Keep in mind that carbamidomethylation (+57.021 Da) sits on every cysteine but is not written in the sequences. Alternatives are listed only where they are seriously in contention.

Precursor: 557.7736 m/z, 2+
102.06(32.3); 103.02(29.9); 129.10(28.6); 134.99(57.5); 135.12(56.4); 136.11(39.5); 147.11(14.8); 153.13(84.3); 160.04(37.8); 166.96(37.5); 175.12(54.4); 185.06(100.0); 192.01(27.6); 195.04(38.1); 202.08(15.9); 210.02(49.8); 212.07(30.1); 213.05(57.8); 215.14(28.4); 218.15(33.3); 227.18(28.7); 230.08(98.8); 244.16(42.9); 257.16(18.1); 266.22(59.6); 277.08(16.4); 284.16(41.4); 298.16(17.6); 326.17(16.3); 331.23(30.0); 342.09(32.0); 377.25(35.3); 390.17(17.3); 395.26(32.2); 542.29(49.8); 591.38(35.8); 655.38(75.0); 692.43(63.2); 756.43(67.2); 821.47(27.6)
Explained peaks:
153.13 y1 +K[Label:13C(6)]
266.22 y2 +L
395.26 y3 +E
542.29 y4 +M[Oxidation]
655.38 y5 +L
756.43 y6 +T
230.08 b2 +DN
135.12 y1-H2O
136.11 y1-NH3
377.25 y3-H2O
692.43 y6-CH4SO
821.47 y7-CH4SO
212.07 b2-H2O
213.05 b2-NH3
342.09 b3-NH3
202.08 a2
215.14 internal TL
277.08 internal M[Oxidation]E
390.17 internal LM[Oxidation]E
102.06 imm(E)
Putative peptide: DNETLM[Oxidation]ELK[Label:13C(6)]
Certainty: almost certain, 99%
Error: +0.7 ppm
Explained intensity: 55%
Backbone bonds with an ion: 7 of 8
Protein match: Tropomodulin-3 (Tmod3, Q9JHJ0)
Species: Mus musculus
Neutral mass: 1113.533 Da
Residues whose order the peaks leave open: D1-N2

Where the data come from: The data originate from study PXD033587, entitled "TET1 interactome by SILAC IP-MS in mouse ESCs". Sample: Mus musculus. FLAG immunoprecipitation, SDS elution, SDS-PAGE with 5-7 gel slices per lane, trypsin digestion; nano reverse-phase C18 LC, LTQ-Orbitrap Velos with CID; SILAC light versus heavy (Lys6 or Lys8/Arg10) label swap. Conditions of this sample: material: embryonic stem cells; silac mix: Tet1 FLAG IP (light) vs empty vector IP (heavy). Protein digestion was performed with trypsin. The instrument was LTQ Orbitrap Velos, and the fragmentation method was HCD.